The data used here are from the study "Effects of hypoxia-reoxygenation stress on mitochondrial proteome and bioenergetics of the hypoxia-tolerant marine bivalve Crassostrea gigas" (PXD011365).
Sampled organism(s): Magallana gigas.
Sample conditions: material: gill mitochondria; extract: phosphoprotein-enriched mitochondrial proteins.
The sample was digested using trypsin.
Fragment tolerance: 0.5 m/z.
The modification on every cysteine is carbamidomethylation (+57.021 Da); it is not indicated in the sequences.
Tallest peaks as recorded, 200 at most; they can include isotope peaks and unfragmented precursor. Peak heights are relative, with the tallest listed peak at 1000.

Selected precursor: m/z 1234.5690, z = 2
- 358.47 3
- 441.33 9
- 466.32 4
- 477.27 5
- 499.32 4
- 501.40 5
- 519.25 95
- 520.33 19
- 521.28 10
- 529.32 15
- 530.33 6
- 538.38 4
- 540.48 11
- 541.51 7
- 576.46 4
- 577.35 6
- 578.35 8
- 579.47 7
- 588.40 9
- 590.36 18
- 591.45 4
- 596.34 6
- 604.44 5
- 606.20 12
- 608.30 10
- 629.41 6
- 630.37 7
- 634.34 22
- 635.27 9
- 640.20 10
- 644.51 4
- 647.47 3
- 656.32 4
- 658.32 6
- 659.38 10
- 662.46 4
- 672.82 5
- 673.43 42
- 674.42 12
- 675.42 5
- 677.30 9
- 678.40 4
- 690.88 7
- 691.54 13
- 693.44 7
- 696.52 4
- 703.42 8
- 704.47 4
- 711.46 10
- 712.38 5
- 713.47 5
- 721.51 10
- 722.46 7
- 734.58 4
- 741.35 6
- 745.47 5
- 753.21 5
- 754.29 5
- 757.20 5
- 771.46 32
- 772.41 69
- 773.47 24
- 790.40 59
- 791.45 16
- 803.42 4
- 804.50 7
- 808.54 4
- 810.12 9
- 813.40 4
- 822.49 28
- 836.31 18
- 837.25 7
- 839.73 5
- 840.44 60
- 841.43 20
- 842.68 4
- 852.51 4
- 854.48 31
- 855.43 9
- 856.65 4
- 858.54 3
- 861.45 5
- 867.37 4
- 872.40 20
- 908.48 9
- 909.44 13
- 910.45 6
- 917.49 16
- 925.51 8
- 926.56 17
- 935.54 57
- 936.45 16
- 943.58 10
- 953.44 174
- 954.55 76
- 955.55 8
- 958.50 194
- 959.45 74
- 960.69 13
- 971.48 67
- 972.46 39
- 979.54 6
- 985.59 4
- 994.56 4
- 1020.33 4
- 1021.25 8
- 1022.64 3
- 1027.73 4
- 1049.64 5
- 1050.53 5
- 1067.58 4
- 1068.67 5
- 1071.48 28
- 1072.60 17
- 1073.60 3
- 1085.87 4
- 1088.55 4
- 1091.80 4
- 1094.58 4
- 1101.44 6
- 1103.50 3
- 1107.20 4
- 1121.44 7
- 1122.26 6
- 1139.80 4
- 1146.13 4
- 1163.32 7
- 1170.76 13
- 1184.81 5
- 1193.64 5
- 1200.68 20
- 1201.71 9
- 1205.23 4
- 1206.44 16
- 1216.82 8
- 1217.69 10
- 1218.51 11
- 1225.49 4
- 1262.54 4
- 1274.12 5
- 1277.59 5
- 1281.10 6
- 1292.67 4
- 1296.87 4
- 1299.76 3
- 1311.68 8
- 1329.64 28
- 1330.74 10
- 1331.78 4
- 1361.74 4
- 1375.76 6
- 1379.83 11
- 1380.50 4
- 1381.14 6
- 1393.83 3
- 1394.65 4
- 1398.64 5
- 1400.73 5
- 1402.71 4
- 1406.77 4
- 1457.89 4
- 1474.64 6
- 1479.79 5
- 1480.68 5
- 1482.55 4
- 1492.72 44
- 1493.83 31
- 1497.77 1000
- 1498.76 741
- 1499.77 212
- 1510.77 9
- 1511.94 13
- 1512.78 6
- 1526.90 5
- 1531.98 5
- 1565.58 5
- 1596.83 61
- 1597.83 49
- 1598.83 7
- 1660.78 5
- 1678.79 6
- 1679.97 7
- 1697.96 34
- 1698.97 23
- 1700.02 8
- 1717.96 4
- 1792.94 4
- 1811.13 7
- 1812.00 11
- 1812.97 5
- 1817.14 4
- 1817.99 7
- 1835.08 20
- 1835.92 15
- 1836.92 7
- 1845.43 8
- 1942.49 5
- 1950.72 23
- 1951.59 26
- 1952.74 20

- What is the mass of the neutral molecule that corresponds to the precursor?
  Result 2467.123 Da; calc: (m/z − 1.00728) × 2.

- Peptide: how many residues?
  22 amino acid residues.

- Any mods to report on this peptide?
  No, none.

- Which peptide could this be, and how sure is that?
  * YSYDELTVPAEELPAGVDPSCR (confidence 99%)

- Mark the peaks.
  y14 (1497.77) | y14 M+1 (1498.76) | y9 (958.50) | b8-18 (953.44) | y4 (519.25) | b8-18 M+1 (954.55) | y9 M+1 (959.45) | y7-18 (772.41) | b8 (971.48) | y15 (1596.83) | y16-18^2 (840.44) | y7 (790.40) | y15 M+1 (1597.83) | b13-18 (1492.72) | b8 M+1 (972.46) | y16 (1697.96) | b6 (771.46) | b7-18 (854.48) | b13-18 M+1 (1493.83) | y12 (1329.64) | y10 (1071.48) | y16 M+1 (1698.97) | y5 (634.34) | b7 (872.40) | b17 (1835.08) | y4 M+1 (520.33) | y10 M+1 (1072.60) | y7 M+1 (791.45) | b17 M+1 (1835.92) | y12 M+1 (1330.74) | b7-18 M+1 (855.43) | y5 M+1 (635.27)